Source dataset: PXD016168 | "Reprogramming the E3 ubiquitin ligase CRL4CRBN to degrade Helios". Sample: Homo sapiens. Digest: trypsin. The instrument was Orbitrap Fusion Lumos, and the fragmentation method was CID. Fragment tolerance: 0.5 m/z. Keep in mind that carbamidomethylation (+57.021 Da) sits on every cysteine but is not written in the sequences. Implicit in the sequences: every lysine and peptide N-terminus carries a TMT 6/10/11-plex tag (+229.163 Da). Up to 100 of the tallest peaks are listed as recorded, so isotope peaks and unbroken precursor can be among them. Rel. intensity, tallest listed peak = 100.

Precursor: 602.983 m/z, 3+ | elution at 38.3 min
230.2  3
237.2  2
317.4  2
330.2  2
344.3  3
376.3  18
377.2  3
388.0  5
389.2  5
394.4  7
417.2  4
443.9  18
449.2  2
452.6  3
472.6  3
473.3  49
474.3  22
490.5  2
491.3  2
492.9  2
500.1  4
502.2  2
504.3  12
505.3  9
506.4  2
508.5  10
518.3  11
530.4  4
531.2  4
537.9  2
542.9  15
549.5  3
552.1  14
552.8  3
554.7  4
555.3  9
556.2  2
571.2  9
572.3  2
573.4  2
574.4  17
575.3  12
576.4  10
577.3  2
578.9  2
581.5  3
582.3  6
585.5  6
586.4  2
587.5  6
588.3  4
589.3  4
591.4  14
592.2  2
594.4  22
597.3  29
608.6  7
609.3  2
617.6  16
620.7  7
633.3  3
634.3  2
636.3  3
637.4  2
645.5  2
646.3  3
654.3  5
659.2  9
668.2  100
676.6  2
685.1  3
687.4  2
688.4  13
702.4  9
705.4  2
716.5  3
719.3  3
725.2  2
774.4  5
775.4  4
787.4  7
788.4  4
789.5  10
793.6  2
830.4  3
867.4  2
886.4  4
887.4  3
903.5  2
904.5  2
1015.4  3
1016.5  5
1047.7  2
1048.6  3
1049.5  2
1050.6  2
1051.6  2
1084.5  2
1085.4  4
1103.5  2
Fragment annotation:
y1 376.3
y2 473.3
y3 574.4
y4 705.4
b3 531.2
b4 659.2
b5 787.4
b6 886.4
b6 2+ 443.9
b7 1015.4
b7 2+ 508.5
b8 2+ 552.1
b9 2+ 617.6
b10 2+ 668.2
y4-NH3 688.4
b8-H2O 2+ 542.9
p-H2O 3+ 597.3
y1 isotope 377.2
b5 isotope 788.4
Rank 1: GDEQQVESMTPK, 99%
Modifications: only the fixed ones
Chemical formula: C70[13C]8H129N17[15N]2O27S
Monoisotopic mass: 1805.9235 Da
Source protein: Elongation factor-like GTPase 1 (EFL1, Q7Z2Z2)
Protein positions: 482-493
Neutral mass: 1805.927 Da
Order taken from the database: G1-E3